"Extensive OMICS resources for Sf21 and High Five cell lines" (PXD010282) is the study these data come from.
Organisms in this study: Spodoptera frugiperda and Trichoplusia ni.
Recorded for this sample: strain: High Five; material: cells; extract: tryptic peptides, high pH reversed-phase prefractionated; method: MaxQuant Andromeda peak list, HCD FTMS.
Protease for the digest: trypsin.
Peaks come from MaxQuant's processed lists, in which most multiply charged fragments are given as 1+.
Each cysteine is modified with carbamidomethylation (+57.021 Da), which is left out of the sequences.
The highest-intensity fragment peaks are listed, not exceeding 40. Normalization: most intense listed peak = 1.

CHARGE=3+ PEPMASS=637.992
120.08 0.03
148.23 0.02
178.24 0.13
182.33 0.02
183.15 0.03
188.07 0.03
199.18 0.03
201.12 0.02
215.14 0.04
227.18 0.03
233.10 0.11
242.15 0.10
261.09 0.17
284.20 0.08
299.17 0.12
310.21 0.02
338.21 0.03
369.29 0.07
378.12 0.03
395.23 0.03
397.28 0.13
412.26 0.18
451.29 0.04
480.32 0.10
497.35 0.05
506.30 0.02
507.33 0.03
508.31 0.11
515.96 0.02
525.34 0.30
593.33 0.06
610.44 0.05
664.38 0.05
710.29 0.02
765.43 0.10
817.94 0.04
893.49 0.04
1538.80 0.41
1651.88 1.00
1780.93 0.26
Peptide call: MELGEQPLVQTASAIFR and a sodium ion in place of a proton (+21.982 Da), position not fixed by the fragments [90%]
Organism: Trichoplusia ni
Peak labels: 1651.88 = y15; 1538.80 = y14; 1780.93 = y16; 261.09 = b2; 233.10 = a2; 765.43 = y7; 593.33 = y11-NH3^2+; 664.38 = y6; 817.94 = y15-NH3^2+; 893.49 = y8; 120.08 = Imm-F; 710.29 = b6; 506.30 = y4; 310.21 = internal-PLV